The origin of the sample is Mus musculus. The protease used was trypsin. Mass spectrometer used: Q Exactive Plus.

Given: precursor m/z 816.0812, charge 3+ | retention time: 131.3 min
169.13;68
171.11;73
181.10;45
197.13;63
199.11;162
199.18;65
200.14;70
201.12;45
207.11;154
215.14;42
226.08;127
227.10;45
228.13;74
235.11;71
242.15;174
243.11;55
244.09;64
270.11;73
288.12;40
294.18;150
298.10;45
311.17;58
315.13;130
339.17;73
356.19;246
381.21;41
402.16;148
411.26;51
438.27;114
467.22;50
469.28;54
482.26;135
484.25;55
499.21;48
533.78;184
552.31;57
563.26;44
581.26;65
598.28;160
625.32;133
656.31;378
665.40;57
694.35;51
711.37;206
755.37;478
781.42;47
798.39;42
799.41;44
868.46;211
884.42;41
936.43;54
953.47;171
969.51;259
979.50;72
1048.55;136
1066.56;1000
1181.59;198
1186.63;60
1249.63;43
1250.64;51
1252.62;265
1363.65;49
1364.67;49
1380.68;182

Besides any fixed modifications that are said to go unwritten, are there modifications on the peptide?
Yes, record propionamide on C18.

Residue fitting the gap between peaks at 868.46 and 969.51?
For a gap of 101.05, the match is threonine (T), with residue mass 101.05.

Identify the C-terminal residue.
Lysine (K)

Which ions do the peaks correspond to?
294.18,y2
381.21,y3
482.26,y4
656.31,y5
755.37,y6
868.46,y7
969.51,y8
533.78,y9²⁺
1181.59,y10
1252.62,y11
288.12,b3
402.16,b4
499.21,b5
598.28,b6
711.37,b7
953.47,b9
1066.56,b10
1380.68,b13
270.11,b3-H2O
581.26,b6-NH3
936.43,b9-NH3
1048.55,b10-H2O
1363.65,b13-NH3
169.13,int. PV-CO
171.11,int. PT-CO
181.10,int. PT-H2O
197.13,int. PV
199.11,int. PT
200.14,int. NI-CO
207.11,int. SF-CO
215.14,int. TI
226.08,int. EN-H2O
228.13,int. NI
235.11,int. SF
242.15,int. LQ
243.11,int. QN
244.09,int. EN
311.17,int. NPV
315.13,int. QAD
356.19,int. LQN
411.26,int. PTIV
438.27,int. PVLQ
469.28,int. LQNI
484.25,int. QNIQ
552.31,int. PVLQN
665.40,int. PVLQNI

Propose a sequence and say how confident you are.
ASENPVLQNIQADPTIVC[+71.0371]TSFK, high, 90%

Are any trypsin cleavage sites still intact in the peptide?
Count: 0.

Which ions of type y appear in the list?
y2, y3, y4, y5, y6, y7, y8, y9, y10 and y11.

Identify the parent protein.
Peptidylprolyl isomerase domain and WD repeat-containing protein 1 (Ppwd1, Q8CEC6), residues 423 to 444.

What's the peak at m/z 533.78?
m/z 533.78, ion y9²⁺, the last 9 residues (PTIVCTSFK), charge 2+.